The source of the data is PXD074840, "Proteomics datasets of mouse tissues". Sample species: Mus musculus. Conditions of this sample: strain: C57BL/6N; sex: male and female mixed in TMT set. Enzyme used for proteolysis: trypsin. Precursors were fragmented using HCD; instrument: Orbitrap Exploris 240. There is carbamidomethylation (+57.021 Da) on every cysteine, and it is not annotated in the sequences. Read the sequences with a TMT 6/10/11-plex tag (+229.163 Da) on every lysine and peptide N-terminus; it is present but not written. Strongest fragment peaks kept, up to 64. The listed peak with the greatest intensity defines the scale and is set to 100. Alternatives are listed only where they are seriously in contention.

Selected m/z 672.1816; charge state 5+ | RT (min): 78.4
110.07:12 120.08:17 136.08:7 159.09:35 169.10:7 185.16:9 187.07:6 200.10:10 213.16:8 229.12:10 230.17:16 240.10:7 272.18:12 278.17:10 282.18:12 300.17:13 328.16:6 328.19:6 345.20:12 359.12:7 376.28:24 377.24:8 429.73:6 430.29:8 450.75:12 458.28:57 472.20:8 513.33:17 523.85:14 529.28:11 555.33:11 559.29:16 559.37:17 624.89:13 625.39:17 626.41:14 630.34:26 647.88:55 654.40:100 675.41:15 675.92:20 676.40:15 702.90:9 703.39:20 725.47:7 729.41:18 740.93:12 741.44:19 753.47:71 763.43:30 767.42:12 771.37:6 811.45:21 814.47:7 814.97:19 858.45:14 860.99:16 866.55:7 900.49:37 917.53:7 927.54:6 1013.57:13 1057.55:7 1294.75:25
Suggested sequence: DIPVVIDADGLWLVAQQPALIHSYHK
ID confidence: 0.99
Alternatives: none close
PTMs: only the fixed ones; Elemental formula: C151[13C]8H248N36[15N]2O41; Calculated monoisotopic mass: 3355.8698 Da; Precursor mass error: +0.5 ppm; Bond coverage: 16 of 25; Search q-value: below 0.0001; From protein: ATP-dependent (S)-NAD(P)H-hydrate dehydratase (Naxd, Q9CZ42); Order not fixed by the main ion series: D7-W12, A15-Q17, P18-L20
Fragment assignments:
m/z 654.40: b4+
m/z 753.47: b5+
m/z 458.28: b2+
m/z 647.88: y9++
m/z 900.49: y5+
m/z 159.09: imm(W)
m/z 763.43: y4+
m/z 1294.75: y9+
m/z 376.28: y1+
m/z 811.45: y12++
m/z 703.39: y10-NH3++
m/z 513.33: y2+
m/z 860.99: y13++
m/z 230.17: whole tag
m/z 676.40: y3+
m/z 626.41: a4+
m/z 300.17: int. LW
m/z 1013.57: y6+
m/z 345.20: b1+
m/z 272.18: int. LW-CO
m/z 282.18: int. PAL
m/z 450.75: y5++
m/z 767.42: y11-NH3++
m/z 110.07: imm(H)
m/z 555.33: b3+
m/z 200.10: int. AQ
m/z 229.12: int. ID
m/z 702.90: y10-H2O++
m/z 185.16: int. VI-CO
m/z 213.16: int. VI
m/z 430.29: a2+
m/z 866.55: b6+
m/z 136.08: imm(Y)
m/z 359.12: int. DADG
m/z 725.47: a5+
m/z 917.53: y14++
m/z 169.10: int. PA
m/z 328.19: int. VID
m/z 187.07: int. DA
m/z 328.16: int. AQQ
Probably co-isolated: NATNVEQAFMTMAAEIKK [z=4] - b4+ 630.34, b5+ 729.41, b6+ 858.45, b8+ 1057.55